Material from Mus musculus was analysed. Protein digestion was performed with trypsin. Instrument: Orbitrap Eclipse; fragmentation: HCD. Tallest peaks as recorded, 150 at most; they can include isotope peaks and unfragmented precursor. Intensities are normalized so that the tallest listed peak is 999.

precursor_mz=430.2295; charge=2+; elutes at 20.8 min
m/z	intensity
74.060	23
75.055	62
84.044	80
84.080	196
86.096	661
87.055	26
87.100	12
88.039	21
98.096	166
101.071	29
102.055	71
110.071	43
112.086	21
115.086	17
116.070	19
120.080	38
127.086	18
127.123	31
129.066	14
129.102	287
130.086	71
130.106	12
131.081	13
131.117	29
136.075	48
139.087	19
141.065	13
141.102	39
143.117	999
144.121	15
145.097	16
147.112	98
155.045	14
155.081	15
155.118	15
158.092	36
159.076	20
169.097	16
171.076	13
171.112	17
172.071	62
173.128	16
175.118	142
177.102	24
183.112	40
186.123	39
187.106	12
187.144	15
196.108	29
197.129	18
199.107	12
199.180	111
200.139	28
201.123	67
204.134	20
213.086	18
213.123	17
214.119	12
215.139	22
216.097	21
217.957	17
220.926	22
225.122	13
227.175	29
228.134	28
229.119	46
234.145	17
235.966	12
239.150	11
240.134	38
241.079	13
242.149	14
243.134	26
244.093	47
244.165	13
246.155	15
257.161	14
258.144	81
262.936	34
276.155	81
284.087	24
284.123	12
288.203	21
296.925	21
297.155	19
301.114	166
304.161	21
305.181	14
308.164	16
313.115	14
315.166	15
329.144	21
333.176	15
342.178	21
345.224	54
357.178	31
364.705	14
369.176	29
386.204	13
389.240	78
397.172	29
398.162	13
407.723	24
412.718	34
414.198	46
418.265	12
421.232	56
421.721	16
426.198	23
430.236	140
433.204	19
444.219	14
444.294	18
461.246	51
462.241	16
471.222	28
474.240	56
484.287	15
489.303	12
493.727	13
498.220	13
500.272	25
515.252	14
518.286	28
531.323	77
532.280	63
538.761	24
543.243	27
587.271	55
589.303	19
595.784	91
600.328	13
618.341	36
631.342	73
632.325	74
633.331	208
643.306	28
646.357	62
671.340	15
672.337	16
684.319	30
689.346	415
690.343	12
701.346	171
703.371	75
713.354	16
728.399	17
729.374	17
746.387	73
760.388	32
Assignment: [+57.0215]-IGNELEK - good
PTMs: carbamidomethylation on the N-terminus | Elemental formula: C36H62N10O14 | Precursor mass error: -0.3 ppm | Matched intensity: 50% | Bond coverage: 6 of 6 | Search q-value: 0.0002 | Protein: Tight junction protein 2 (Tjp2, Q9Z0U1) | Position in protein: 630-636 | Species: Mus musculus | Neutral mass: 858.444 Da
Peak labels: {"147.11": "y1", "276.16": "y2", "389.24": "y3", "518.29": "y4", "632.33": "y5", "689.35": "y6", "171.11": "b1", "228.13": "b2", "342.18": "b3", "471.22": "b4", "129.10": "y1-H2O", "130.09": "y1-NH3", "258.14": "y2-H2O", "500.27": "y4-H2O", "671.34": "y6-H2O", "143.12": "a1", "200.14": "a2", "421.72": "parent-NH3^2", "172.07": "int GN", "215.14": "int EL-CO", "216.10": "int NE-CO", "225.12": "int EL-H2O", "243.13": "int EL", "244.09": "int NE", "301.11": "int GNE", "357.18": "int NEL", "414.20": "int GNEL", "84.04": "immonium E-H2O", "84.08": "immonium K-NH3", "86.10": "immonium L/I", "87.06": "immonium N", "102.06": "immonium E", "87.10": "immonium L/I iso1", "130.11": "y1-H2O iso1", "144.12": "a1 iso1"}